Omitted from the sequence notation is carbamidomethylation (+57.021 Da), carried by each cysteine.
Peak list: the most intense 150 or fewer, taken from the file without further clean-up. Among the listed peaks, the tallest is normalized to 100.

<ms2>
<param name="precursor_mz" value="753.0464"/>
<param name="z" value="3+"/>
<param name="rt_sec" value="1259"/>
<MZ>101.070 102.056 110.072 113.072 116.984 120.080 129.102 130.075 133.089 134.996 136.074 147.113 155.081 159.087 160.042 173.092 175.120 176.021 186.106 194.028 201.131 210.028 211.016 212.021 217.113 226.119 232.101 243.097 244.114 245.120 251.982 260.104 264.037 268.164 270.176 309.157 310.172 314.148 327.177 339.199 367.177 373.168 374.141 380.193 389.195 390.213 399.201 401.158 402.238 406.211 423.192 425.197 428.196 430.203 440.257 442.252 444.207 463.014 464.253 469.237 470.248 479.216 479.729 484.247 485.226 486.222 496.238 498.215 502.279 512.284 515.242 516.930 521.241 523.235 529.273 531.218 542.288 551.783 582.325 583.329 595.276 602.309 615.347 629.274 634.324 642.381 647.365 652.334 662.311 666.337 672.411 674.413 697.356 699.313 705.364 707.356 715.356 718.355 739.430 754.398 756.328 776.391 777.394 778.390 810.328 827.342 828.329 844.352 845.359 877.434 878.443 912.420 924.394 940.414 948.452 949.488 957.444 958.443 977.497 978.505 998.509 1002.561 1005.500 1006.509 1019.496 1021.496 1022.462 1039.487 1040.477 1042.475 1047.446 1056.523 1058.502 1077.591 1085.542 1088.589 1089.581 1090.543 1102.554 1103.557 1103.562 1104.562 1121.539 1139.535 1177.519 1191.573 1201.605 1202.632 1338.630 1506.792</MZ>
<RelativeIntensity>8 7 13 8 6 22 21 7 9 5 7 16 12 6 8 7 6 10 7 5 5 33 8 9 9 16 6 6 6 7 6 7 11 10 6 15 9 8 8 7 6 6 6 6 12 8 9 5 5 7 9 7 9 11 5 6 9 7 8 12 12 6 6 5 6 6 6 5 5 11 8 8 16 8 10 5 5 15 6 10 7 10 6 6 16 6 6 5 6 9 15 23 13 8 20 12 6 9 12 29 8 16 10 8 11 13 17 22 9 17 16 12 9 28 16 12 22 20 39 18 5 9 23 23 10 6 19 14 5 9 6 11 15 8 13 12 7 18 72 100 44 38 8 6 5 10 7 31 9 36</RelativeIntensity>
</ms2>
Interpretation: ANQNSSNQLVVPGATAAIDQMK (firm, 99%)
Modifications: none; Chemical formula: C93H157N29O34S; Matched intensity: 32%; Cleavages seen: 14 of 21; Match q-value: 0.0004; Neutral mass: 2256.117 Da; Order taken from the database: A1-Q3, S5-Q8, G13-A14, Q20-M21
Annotated peaks: 147.113 (y1) | 406.211 (y3) | 521.241 (y4) | 634.324 (y5) | 705.364 (y6) | 776.391 (y7) | 877.434 (y8) | 1005.500 (y10) | 1102.554 (y11) | 551.783 (y11^2) | 1201.605 (y12) | 314.148 (b3) | 428.196 (b4) | 844.352 (b8) | 957.444 (b9) | 1056.523 (b10) | 129.102 (y1-H2O) | 309.157 (y5-NH3^2) | 380.193 (y7-NH3^2) | 1085.542 (y11-NH3) | 827.342 (b8-NH3) | 940.414 (b9-NH3) | 1039.487 (b10-NH3) | 226.119 (int(PGA)) | 101.070 (immonium Q) | 777.394 (y7 13C) | 845.359 (b8 13C) | 878.443 (y8 13C) | 958.443 (b9 13C) | 1006.509 (y10 13C) | 1103.562 (y11 13C) | 1104.562 (y11 13C2)

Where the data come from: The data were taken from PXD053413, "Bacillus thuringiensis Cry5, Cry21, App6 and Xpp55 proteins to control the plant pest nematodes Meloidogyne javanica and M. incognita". The sample was obtained from Bacillus thuringiensis. Protease: trypsin. Which instrument? TripleTOF 6600.